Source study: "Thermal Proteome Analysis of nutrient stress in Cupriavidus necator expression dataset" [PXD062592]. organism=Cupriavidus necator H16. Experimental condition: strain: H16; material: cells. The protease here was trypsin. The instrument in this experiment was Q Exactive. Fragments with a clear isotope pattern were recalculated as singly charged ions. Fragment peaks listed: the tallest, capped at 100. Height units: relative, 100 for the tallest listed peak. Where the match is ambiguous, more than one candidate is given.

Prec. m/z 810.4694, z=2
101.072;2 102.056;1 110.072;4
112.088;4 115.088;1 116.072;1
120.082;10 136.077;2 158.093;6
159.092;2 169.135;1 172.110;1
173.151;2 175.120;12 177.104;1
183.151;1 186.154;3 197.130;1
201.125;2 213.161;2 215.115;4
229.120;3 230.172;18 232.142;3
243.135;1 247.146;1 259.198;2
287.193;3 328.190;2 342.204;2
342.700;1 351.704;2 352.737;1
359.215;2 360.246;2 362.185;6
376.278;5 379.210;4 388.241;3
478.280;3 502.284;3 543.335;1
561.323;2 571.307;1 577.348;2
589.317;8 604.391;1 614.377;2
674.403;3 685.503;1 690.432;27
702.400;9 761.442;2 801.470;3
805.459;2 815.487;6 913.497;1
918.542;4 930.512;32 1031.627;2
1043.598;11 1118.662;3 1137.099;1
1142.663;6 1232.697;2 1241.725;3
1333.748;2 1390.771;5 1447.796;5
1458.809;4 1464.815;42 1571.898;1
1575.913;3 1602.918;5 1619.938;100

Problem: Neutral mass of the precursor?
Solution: 1618.924 Da. Working: subtract the proton mass 1.00728 from the m/z, then multiply by 2.

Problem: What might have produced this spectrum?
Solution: (tmt)-GTNSLLDLVVFGR (almost certain)

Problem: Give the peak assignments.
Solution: 175.120: y1+ | 232.142: y2+ | 379.210: y3+ | 478.280: y4+ | 577.348: y5+ | 690.432: y6+ | 805.459: y7+ | 918.542: y8+ | 1031.627: y9+ | 1118.662: y10+ | 1232.697: y11+ | 1333.748: y12+ | 287.193: b1+ | 388.241: b2+ | 502.284: b3+ | 589.317: b4+ | 702.400: b5+ | 815.487: b6+ | 930.512: b7+ | 1043.598: b8+ | 1142.663: b9+ | 1241.725: b10+ | 158.093: y1-NH3+ | 215.115: y2-NH3+ | 362.185: y3-NH3+ | 571.307: b4-H2O+ | 259.198: a1+ | 360.246: a2+ | 561.323: a4+ | 674.403: a5+ | 801.470: precursor-H2O++ | 1619.938: precursor+ | 201.125: int. SL | 213.161: int. LV | 229.120: int. LD | 247.146: int. VF | 328.190: int. DLV | 342.204: int. LLD | 112.088: imm R-NH3 | 120.082: imm F | 230.172: intact tag

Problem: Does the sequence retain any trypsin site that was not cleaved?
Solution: Zero missed sites.